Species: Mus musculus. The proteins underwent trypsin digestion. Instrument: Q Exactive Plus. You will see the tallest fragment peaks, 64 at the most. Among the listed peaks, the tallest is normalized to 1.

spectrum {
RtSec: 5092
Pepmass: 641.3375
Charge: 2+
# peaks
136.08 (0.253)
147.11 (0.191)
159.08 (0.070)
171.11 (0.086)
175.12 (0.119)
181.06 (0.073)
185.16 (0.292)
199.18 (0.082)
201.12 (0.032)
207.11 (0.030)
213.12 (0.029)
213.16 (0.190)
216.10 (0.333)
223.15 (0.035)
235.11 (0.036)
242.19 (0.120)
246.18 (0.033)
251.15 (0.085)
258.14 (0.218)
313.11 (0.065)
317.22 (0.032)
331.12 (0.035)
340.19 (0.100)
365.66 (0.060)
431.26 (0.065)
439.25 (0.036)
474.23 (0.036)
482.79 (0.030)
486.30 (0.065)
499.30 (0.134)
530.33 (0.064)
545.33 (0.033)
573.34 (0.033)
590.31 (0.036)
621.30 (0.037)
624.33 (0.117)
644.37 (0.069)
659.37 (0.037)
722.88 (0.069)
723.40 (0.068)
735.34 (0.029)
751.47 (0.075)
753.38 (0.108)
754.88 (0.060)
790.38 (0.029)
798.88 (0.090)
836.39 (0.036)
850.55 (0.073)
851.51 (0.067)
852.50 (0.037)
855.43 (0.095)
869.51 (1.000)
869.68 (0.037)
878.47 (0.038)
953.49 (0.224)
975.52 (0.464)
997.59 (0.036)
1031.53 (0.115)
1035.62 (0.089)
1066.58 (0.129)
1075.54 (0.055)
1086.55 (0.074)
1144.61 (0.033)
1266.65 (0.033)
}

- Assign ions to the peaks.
  147.11: y_1 +K
590.31: y_5
753.38: y_6 +Y
953.49: y_8 +SI
1066.58: y_9 +I
216.10: b_2 +SQ
136.08: immonium Y

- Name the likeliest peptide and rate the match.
  - SQISIYSELNK [near certain, 99%]

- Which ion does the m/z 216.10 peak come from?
  m/z 216.10 is b_2: the first 2 residues (SQ), charge 1+.

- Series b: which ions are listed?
  b2.